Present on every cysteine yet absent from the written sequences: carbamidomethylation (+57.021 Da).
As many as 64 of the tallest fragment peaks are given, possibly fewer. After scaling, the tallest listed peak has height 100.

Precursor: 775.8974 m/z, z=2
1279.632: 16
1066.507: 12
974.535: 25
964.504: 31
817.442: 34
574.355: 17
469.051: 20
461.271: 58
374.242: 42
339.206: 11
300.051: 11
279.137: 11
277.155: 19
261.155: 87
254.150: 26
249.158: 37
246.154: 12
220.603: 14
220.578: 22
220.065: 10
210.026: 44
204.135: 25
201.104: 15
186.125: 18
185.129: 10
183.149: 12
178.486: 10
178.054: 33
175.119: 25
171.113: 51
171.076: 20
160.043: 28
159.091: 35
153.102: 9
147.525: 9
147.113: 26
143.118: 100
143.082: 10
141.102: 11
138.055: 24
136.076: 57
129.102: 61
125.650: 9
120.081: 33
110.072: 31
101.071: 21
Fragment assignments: y1 147.11 | y2 204.14 | y3 261.16 | y4 374.24 | y5 461.27 | y6 574.36 | y8 817.44 | y9 964.50 | y12 1279.63 | b2 171.11 | y1-18 129.10 | y2-18 186.13 | b2-18 153.10 | b3-18 254.15 | a2 143.12 | imm Q 101.07 | imm F 120.08
Leading candidate: GLTSNNFDQLSLGGK
How sure: high, 99%
Mods: none
Precursor error: +4.3 ppm
Bond coverage: 10 of 14
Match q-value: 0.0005
Order not shown by the fragments: G1-L2, S4-N6, D8-Q9

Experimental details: Cleavage enzyme: trypsin. Mass spectrometer used: Orbitrap Fusion. Multiply charged fragments may be listed at their singly charged m/z, since the data were charge-deconvoluted.